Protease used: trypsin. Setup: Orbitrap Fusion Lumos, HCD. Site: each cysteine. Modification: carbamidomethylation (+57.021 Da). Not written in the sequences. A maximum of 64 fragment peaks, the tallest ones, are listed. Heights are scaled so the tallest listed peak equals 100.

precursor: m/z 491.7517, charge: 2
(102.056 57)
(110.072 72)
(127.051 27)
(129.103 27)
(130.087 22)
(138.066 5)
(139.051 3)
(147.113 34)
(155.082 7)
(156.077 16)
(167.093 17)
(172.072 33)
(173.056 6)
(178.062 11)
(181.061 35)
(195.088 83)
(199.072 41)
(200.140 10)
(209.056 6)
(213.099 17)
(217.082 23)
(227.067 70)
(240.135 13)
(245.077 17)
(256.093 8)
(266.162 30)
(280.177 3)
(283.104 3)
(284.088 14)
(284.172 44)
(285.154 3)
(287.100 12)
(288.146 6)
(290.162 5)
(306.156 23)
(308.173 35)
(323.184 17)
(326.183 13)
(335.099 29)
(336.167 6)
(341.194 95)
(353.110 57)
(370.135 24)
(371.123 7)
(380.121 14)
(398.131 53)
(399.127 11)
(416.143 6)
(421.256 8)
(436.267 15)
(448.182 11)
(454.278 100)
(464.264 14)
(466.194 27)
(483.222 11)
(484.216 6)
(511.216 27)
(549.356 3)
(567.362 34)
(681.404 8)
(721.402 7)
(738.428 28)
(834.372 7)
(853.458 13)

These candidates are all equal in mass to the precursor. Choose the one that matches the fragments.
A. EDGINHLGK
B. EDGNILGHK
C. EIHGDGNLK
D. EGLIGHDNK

B fits best.

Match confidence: high
Peak labels:
* 147.113 = y1
* 284.172 = y2
* 341.194 = y3
* 454.278 = y4
* 567.362 = y5
* 681.404 = y6
* 738.428 = y7
* 853.458 = y8
* 245.077 = b2
* 416.143 = b4
* 129.103 = y1-H2O
* 130.087 = y1-NH3
* 266.162 = y2-H2O
* 323.184 = y3-H2O
* 436.267 = y4-H2O
* 721.402 = y7-NH3
* 227.067 = b2-H2O
* 284.088 = b3-H2O
* 398.131 = b4-H2O
* 511.216 = b5-H2O
* 102.056 = a1
* 217.082 = a2
* 167.093 = int GH-CO
* 172.072 = int GN
* 173.056 = int DG
* 195.088 = int GH
* 287.100 = int DGN
* 308.173 = int LGH
* 421.256 = int ILGH
* 110.072 = Imm-H